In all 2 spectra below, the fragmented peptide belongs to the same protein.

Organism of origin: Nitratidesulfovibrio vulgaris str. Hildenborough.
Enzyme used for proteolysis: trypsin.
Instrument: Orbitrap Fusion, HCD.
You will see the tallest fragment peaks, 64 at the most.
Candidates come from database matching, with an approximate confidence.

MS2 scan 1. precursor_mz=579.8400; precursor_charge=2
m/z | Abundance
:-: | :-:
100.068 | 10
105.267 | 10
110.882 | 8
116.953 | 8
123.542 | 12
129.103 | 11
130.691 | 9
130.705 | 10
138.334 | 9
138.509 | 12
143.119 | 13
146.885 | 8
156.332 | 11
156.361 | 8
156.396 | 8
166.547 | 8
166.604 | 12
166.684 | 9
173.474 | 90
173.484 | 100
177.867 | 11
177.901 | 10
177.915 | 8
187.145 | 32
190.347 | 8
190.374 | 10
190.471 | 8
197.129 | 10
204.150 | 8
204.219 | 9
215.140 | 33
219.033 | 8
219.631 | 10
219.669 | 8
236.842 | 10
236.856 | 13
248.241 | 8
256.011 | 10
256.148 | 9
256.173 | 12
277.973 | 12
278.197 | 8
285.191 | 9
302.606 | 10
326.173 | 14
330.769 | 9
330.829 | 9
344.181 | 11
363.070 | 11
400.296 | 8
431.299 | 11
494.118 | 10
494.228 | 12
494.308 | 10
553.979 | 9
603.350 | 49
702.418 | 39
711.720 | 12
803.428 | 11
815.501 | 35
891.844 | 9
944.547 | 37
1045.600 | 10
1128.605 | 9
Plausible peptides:
#1 LTELVGDVGKK, high
Explained peaks:
431.299	y4
603.350	y6
702.418	y7
815.501	y8
944.547	y9
1045.600	y10
215.140	b2
344.181	b3
129.103	y1-H2O
197.129	b2-H2O
326.173	b3-H2O
187.145	a2
285.191	internal VGK

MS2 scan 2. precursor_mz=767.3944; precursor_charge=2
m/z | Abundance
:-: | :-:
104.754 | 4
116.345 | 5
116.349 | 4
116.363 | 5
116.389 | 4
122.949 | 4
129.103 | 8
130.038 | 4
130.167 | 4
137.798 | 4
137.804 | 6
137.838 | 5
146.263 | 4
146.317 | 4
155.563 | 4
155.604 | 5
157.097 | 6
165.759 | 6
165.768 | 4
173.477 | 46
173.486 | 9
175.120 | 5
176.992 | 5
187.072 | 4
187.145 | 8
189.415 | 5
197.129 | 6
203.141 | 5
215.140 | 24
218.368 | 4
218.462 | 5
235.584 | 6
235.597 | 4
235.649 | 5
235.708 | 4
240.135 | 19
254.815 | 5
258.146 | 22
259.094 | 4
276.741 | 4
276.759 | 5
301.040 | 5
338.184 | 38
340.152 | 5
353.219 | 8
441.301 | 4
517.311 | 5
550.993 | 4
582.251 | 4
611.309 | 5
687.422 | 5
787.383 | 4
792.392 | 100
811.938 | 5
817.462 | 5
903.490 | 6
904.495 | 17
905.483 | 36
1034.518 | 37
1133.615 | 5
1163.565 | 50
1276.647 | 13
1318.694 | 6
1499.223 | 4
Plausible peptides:
#1 GVTLEELPLEDYR, high
Explained peaks:
175.120	y1
338.184	y2
582.251	y4
792.392	y6
905.483	y7
1034.518	y8
1163.565	y9
1276.647	y10
157.097	b2
258.146	b3
240.135	b3-H2O
353.219	b4-H2O
611.309	b6-H2O
129.103	a2
187.145	internal TL-CO
197.129	internal TL-H2O
215.140	internal TL
259.094	internal EE

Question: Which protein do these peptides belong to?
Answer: Argininosuccinate lyase (argH, Q72D36).

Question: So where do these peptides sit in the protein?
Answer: LTELVGDVGKK (94-104), GVTLEELPLEDYR (401-413).

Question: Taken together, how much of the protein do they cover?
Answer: In residues: 24 of 460, or 5%.